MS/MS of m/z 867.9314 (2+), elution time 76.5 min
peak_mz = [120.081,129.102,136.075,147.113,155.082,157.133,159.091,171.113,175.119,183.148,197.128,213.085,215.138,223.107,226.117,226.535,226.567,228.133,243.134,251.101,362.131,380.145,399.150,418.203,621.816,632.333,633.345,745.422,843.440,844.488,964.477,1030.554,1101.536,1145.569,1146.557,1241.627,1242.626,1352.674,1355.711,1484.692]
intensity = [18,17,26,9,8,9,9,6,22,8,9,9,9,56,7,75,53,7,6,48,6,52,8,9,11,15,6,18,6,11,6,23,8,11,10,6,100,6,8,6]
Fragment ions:
m/z 175.12: y1 +R
m/z 418.20: y4 +GGE
m/z 632.33: y6 +TI
m/z 745.42: y7 +I
m/z 844.49: y8 +V
m/z 1030.55: y10 +GQ[Deamidated]
m/z 1145.57: y11 +D
m/z 1242.63: y12 +P
m/z 621.82: y12^2
m/z 1355.71: y13 +L
m/z 251.10: b2 +SY
m/z 380.15: b3 +E
m/z 362.13: b3-H2O
m/z 223.11: a2
m/z 171.11: internal IG
m/z 197.13: internal IT-H2O
m/z 213.09: internal PD
m/z 215.14: internal IT
m/z 228.13: internal IGG
m/z 243.13: internal EL
m/z 399.15: internal PDGQ[Deamidated]
m/z 136.08: immonium Y
Peptide call: SYELPDGQ[Deamidated]VITIGGER
Confidence: very high
Calculated monoisotopic mass: 1733.8472 Da
Precursor mass error: +0.6 ppm
Bond coverage: 10 of 15
Observed mass: 1733.848 Da
Order taken from the database: S1-Y2, G7-Q8, T11-I12, G13-E15

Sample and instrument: Experimental condition: material: tomb wall material. The proteins had been digested by trypsin. Mass spectrometer: Orbitrap Exploris 480.